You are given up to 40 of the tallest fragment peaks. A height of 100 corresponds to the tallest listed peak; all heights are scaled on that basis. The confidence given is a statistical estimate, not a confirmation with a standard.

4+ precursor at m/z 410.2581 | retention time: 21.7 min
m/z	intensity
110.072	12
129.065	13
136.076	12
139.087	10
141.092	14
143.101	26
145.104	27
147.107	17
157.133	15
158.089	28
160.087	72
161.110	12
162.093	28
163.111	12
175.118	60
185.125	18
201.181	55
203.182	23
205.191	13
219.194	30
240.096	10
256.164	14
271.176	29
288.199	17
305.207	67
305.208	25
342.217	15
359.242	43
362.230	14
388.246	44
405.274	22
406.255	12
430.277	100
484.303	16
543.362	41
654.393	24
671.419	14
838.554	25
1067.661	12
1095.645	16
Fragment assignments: 175.118: y1 +R | 288.199: y2 +L | 359.242: y3 +A | 430.277: y4 +A | 543.362: y5 +L | 671.419: y6 +Q | 406.255: b1 +[+304.2054]-T | 838.554: b2 +K[+304.2054] | 484.303: b3²⁺ +E | 1095.645: b4 +Q | 158.089: y1-NH3 | 271.176: y2-NH3 | 342.217: y3-NH3 | 654.393: y6-NH3 | 1067.661: a4 | 256.164: internal-LAA
Best candidate: [+304.2054]-TK[+304.2054]EQLAALR - high
Modified residues: an iTRAQ 8-plex tag on the N-terminus and an iTRAQ 8-plex tag on K2 | Molecular formula: C58[13C]14H128N20[15N]2O20 | Theoretical neutral mass: 1637.0086 Da | Intensity explained: 44% | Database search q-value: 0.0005 | From protein: ATPase inhibitor, mitochondrial (Atp5if1, O35143) | Organism: Mus musculus | Precursor neutral mass: 1637.003 Da

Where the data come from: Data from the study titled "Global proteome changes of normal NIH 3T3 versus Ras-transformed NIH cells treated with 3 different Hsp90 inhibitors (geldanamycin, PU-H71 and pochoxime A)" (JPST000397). Material from Mus musculus was analysed. Sample details: material: cultured fibroblast cells; time: 24 h treatment; medium: DMEM with 10% fetal bovine serum; mixed in run: normal NIH-3T3 and Ras-transformed NIH-3T3 cells treated with vehicle (DMSO), geldanamycin, PU-H71 or pochoxime A. Enzymatic digestion was performed using trypsin. MS used: TripleTOF 5600.